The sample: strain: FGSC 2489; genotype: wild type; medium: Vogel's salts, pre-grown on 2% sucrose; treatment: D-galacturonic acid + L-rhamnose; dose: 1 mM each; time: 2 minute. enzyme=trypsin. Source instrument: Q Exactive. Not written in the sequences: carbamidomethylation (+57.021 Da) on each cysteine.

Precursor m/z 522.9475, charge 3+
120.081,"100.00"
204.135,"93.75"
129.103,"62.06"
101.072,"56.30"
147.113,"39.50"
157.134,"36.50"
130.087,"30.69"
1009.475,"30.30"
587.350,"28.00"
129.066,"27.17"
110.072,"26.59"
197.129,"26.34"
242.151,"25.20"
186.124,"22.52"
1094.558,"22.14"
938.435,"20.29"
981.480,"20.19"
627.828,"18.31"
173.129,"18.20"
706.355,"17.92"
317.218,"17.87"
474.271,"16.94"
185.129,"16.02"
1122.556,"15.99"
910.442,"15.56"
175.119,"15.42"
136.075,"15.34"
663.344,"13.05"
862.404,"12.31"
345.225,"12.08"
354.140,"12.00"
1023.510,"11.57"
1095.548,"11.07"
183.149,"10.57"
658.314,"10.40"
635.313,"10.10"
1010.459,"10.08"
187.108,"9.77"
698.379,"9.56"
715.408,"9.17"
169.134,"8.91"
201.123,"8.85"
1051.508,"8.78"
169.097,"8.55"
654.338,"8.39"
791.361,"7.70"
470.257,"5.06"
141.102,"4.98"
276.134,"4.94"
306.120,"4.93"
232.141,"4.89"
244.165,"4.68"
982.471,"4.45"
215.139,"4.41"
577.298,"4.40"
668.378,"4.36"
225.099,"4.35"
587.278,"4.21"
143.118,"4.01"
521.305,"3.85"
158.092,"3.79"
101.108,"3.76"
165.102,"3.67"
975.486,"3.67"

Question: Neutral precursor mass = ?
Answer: By the relation M = (m/z − 1.00728) × 3, M is 1565.821 Da.

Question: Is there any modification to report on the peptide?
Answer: No, there is none to report.

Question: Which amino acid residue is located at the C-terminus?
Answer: Lysine, K.

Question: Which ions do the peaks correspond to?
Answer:
- a2, 101.072
- K immonium, 101.108
- F immonium, 120.081
- b2, 129.066
- y1-H2O, 129.103
- y1-NH3, 130.087
- y1, 147.113
- int(AL-CO), 157.134
- int(TV-CO), 173.129
- int(AL), 185.129
- y2-H2O, 186.124
- y2-NH3, 187.108
- int(TV), 201.123
- y2, 204.135
- b3, 242.151
- y3, 317.218
- y8++, 470.257
- y5, 521.305
- y10++, 577.298
- y11++, 627.828
- y12-H2O++, 654.338
- y12++, 663.344
- y6, 668.378

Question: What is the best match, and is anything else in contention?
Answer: GALATVDRDFGFIGK, 99%

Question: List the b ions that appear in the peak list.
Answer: b2 and b3.

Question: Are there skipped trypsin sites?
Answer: Yes: after R8 (1 in all).